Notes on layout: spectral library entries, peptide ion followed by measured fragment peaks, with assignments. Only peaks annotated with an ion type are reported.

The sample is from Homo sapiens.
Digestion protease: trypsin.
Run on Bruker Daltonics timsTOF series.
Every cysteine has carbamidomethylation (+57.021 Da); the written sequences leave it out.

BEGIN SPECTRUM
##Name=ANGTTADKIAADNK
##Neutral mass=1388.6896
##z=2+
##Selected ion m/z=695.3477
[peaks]
376.1755:14 y3
380.2192:16 y7^2
428.1786:15 b5-17
445.2035:21 b5
447.2185:13 y4
574.2953:18 y11^2
574.7949:18 y11^2+i
602.8156:22 y12^2
631.3347:21 y6
686.3386:32 parent-18^2
686.8348:100 parent-17^2
759.4363:39 y7
855.4174:18 b9-17
872.4434:31 b9
1014.5276:14 b11
1046.5477:14 y10
1129.5300:35 b12
1204.6169:15 y12
END SPECTRUM
How sure: very strong

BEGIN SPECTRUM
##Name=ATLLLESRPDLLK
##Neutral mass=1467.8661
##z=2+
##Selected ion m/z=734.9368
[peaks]
268.1625:51 b3-18
286.1789:22 b3
371.2618:26 a4
373.2759:22 y3
399.2560:57 b4
439.2511:18 internal PDLL
456.2162:18 internal SRPD
479.2691:18 y8^2
479.7743:18 y8^2+i
512.3447:19 b5
539.7948:20 b10-18^2
585.3617:17 y5
592.3505:79 y10^2
648.8942:34 y11^2
690.4078:20 y12-18^2
725.9345:36 parent-18^2
741.4691:16 y6
828.4882:100 y7
957.5281:95 y8
1053.5837:21 y9-17
1070.6127:99 y9
1096.5935:20 b10
1183.6887:51 y10
1209.6774:17 b11
1322.7534:27 b12
END SPECTRUM
How sure: very strong

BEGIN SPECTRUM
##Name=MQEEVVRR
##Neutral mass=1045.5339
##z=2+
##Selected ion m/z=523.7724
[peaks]
320.6967:27 y5-18^2
389.1435:22 b3
413.2583:22 y3-17
430.2875:28 y3
458.2526:100 y7^2
486.2213:22 internal QEEV
501.1581:21 b4-17
515.2546:64 parent-17^2
518.1896:29 b4
529.3575:28 y4
617.2601:21 b5
641.3726:54 y5-17
658.3917:28 y5
716.3344:30 b6
770.4158:94 y6-17
787.4440:64 y6
872.4194:57 b7
END SPECTRUM
How sure: very strong

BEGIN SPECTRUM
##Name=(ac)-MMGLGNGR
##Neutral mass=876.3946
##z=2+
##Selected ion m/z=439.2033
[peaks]
305.0922:5 b2
342.1750:3 internal GLGN
362.1157:4 b3
386.1782:5 y4-17
403.2028:35 y4
516.2850:17 y5
556.2807:8 y6-17
573.3076:100 y6
704.3435:34 y7
END SPECTRUM
How sure: very strong

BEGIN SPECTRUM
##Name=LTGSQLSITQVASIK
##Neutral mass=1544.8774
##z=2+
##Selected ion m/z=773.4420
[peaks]
273.1182:17 internal GSQ
347.2252:26 y3
418.2612:55 y4
469.2334:25 b5-18
487.2482:54 b5
517.3327:45 y5
572.3386:32 a6
585.8417:16 y11-17^2
600.3377:33 b6
637.8686:18 y12^2
666.3666:17 y13^2
669.3463:26 b7-18
687.3599:17 b7
707.8937:23 y14-18^2
746.4365:42 y7
764.4406:34 parent-18^2
859.5198:55 y8
946.5502:100 y9
1059.6320:43 y10
END SPECTRUM
How sure: very strong